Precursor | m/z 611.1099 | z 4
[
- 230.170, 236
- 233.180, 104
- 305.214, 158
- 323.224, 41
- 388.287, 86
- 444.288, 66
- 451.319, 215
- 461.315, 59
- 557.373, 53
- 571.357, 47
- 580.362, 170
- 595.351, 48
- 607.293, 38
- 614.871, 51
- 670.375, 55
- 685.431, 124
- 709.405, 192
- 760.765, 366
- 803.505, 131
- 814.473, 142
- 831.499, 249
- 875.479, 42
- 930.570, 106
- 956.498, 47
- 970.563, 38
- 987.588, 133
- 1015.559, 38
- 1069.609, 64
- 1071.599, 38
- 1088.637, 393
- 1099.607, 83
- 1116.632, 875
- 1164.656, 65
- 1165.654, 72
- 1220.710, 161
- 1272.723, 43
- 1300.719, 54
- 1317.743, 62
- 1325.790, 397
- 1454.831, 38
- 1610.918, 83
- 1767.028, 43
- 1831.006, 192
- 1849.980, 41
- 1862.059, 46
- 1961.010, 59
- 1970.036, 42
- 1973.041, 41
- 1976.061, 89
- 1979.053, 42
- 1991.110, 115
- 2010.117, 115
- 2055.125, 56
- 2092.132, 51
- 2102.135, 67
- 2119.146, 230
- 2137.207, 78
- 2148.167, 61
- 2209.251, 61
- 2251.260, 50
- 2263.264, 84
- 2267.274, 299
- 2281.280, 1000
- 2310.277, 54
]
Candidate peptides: {"[TMTpro]-RIQEVGEPSK[TMTpro]EEK[TMTpro]": "near certain, 99%"}
Calculated mass: 2440.4107 Da | Precursor error: -0.1 ppm | Share of listed intensity explained: 48% | Backbone bonds with an ion: 10 of 12 | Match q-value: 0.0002 | Taxon: Mus musculus | Observed mass: 2440.410 Da
Assigned peaks: 305.214 tag ion | 451.319 y1 | 461.315 b1 | 557.373 b2-NH3 | 571.357 y4(2+) | 580.362 y2 | 614.871 y5(2+) | 685.431 b3-NH3 | 709.405 y3 | 803.505 a4 | 814.473 b4-NH3 | 831.499 b4 | 875.479 internal-PSK[TMTpro]EE | 930.570 b5 | 970.563 b6-NH3 | 987.588 b6 | 1088.637 a7 | 1099.607 b7-NH3 | 1116.632 b7 | 1272.723 a9 | 1300.719 b9 | 1325.790 y6 | 1454.831 y7 | 1610.918 y9 | 1862.059 b11 | 1991.110 b12

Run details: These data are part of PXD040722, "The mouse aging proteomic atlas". Sample origin: Mus musculus. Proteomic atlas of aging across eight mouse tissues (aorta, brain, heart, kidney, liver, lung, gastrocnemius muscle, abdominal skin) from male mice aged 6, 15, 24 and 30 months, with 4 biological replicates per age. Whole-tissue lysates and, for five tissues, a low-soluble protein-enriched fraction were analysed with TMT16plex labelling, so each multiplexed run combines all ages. Recorded for this sample: strain: C57BL/6J; genotype: wild type; mixed in run: ages 6, 15, 24 and 30 months. The protein sample was treated with trypsin for digestion. The mass spectrometer was Orbitrap Fusion Lumos.